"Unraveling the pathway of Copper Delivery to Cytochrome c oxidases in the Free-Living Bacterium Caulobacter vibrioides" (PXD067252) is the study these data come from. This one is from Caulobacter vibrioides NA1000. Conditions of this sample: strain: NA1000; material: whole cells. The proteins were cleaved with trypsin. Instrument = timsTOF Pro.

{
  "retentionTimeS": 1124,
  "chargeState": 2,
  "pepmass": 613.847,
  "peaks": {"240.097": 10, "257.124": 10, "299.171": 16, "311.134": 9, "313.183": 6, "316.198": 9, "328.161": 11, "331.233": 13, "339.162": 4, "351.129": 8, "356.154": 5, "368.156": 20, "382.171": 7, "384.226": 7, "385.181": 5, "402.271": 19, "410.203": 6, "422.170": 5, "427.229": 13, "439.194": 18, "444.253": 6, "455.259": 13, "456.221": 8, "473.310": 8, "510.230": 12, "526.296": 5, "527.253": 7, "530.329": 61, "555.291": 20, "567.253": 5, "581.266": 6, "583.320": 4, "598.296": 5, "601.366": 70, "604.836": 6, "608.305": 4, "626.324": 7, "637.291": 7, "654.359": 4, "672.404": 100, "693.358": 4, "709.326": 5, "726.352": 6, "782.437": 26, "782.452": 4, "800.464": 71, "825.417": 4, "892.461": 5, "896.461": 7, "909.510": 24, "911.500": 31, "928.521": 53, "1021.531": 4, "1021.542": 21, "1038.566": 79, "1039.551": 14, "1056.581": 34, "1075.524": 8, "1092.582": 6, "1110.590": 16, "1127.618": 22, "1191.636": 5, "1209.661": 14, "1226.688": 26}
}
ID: VAQQQAAGAALAK
Estimated confidence: 99%
PTMs: none; Molecular formula: C52H91N17O17; Monoisotopic mass: 1225.6779 Da; Protein match: Lipoprotein (CCNA_01445, A0A0H3C6J5); Location: 76-88; Precursor neutral mass: 1225.679 Da
Annotated peaks: 672.404 y8, 800.464 y9, 601.366 y7, 530.329 y6, 928.521 y10, 1056.581 y11, 911.500 y10-NH3, 1226.688 precursor, 1127.618 y12, 555.291 b5, 402.271 y4, 299.171 b3, 1110.590 y12-NH3, 1039.551 y11-NH3, 427.229 b4, 331.233 y3, 328.161 internal AQQ, 257.124 internal QQ, 456.221 internal AQQQ, 473.310 y5, 896.461 b10, 626.324 b6, 410.203 b4-NH3, 604.836 precursor-H2O(2+), 385.181 internal QQQ, 825.417 b9